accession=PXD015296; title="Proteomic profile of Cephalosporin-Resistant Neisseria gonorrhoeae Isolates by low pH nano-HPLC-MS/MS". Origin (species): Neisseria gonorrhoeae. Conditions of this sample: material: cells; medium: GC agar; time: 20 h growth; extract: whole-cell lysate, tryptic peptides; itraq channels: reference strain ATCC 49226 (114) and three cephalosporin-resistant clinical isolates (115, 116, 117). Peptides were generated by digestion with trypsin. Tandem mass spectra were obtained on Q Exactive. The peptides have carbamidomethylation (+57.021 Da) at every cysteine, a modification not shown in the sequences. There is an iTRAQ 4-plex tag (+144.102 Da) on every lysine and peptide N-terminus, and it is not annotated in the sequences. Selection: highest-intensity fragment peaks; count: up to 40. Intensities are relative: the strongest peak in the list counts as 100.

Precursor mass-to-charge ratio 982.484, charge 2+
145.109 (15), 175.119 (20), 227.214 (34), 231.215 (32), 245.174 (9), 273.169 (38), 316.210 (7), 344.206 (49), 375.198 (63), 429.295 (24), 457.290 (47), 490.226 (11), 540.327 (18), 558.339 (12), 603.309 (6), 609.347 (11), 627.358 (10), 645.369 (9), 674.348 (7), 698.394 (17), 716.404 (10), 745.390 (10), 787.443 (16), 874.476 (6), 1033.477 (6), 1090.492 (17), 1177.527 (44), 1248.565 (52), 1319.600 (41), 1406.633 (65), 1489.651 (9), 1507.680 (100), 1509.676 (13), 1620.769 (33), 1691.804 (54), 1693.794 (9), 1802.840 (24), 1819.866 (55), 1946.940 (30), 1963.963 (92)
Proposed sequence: QAITSAASGCQAALDAER (firm, 99%)
Matched intensity: 81%
Bond coverage: 15 of 17
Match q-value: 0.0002
Precursor neutral mass: 1962.953 Da
Ion assignments:
145.109,tag ion
175.119,y1
245.174,a1
273.169,b1
316.210,a2
344.206,b2
375.198,y3
429.295,a3
457.290,b3
490.226,y4
540.327,b4-H2O
558.339,b4
603.309,y5
627.358,b5-H2O
645.369,b5
674.348,y6
698.394,b6-H2O
716.404,b6
745.390,y7
787.443,b7
874.476,b8
1033.477,y9
1090.492,y10
1177.527,y11
1248.565,y12
1319.600,y13
1406.633,y14
1507.680,y15
1620.769,y16
1691.804,y17
1963.963,precursor